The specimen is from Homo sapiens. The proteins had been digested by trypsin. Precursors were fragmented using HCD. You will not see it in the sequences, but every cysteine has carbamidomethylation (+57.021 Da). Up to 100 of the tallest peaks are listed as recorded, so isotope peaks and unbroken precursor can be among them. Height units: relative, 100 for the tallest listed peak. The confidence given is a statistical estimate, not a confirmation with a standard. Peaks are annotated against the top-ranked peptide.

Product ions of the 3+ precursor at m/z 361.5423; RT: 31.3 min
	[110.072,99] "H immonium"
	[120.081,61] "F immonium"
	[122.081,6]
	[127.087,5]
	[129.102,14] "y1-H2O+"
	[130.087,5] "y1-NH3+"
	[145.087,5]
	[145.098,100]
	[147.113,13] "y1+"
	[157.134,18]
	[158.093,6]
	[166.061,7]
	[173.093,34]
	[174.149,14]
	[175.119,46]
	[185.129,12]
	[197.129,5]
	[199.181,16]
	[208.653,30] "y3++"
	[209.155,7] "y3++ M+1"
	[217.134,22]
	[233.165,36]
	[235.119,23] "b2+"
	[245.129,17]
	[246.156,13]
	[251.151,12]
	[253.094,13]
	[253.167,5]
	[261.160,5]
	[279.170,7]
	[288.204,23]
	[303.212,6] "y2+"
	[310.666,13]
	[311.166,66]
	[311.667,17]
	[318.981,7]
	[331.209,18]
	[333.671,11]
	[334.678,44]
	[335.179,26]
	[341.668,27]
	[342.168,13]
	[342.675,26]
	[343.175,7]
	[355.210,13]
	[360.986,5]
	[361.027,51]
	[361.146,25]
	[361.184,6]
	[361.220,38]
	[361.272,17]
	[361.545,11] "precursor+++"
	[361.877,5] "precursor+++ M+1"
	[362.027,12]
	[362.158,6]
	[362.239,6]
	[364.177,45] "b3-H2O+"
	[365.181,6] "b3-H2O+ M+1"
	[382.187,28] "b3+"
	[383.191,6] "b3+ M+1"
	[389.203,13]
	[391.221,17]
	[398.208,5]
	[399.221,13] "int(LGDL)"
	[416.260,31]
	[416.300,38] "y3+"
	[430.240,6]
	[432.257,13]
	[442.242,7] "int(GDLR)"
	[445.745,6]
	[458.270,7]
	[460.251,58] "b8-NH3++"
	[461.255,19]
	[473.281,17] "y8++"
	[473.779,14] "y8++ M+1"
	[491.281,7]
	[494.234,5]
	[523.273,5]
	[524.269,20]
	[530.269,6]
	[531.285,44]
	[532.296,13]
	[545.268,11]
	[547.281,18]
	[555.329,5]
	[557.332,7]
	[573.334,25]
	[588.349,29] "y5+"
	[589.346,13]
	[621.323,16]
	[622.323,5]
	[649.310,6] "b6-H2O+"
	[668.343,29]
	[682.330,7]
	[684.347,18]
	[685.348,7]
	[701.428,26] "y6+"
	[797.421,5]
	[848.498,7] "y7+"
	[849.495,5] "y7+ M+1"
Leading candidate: HPFLGDLRK
Confidence: 99%
Alternatives: none in contention
Mods: none
Formula: C50H79N15O12
Precursor error: +1.7 ppm
Explained intensity: 31%
Source protein: Melanoma-associated antigen D4 (MAGED4, Q96JG8)
Observed mass: 1081.605 Da
Residues the ladder does not order: G5-D6